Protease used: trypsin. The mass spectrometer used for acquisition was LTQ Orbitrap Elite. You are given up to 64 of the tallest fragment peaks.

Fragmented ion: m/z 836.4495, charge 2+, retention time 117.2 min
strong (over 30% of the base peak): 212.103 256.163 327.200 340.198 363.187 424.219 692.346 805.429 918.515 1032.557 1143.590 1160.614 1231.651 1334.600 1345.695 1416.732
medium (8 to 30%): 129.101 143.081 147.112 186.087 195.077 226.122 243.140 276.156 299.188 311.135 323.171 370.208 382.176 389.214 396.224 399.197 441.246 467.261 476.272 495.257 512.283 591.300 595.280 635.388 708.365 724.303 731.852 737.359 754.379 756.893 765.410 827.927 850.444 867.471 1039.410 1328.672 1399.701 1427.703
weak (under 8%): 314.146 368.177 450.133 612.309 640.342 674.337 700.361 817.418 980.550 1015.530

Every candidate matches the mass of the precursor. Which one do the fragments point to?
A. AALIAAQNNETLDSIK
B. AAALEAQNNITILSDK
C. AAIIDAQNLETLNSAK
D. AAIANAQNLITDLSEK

AAIANAQNLITDLSEK, labeled D.

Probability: 0.99
Peak labels: {"y1-H2O": 129.101, "b2": 143.081, "y1": 147.112, "int AN": 186.087, "b3": 256.163, "y2": 276.156, "int NAQ": 314.146, "b4": 327.200, "y3": 363.187, "int AIAN": 370.208, "b5-NH3": 424.219, "b5": 441.246, "y4": 476.272, "b6-NH3": 495.257, "b6": 512.283, "y5": 591.300, "b7": 640.342, "y6-H2O": 674.337, "y6": 692.346, "y13-NH3 2+": 700.361, "b8-NH3": 737.359, "b8": 754.379, "y14-NH3 2+": 756.893, "y14 2+": 765.410, "y7": 805.429, "prec-NH3 2+": 827.927, "b9-NH3": 850.444, "b9": 867.471, "y8": 918.515, "b10": 980.550, "y9-NH3": 1015.530, "y9": 1032.557, "y10-NH3": 1143.590, "y10": 1160.614, "y11": 1231.651, "y12-NH3": 1328.672, "y12": 1345.695, "y13-NH3": 1399.701, "y13": 1416.732}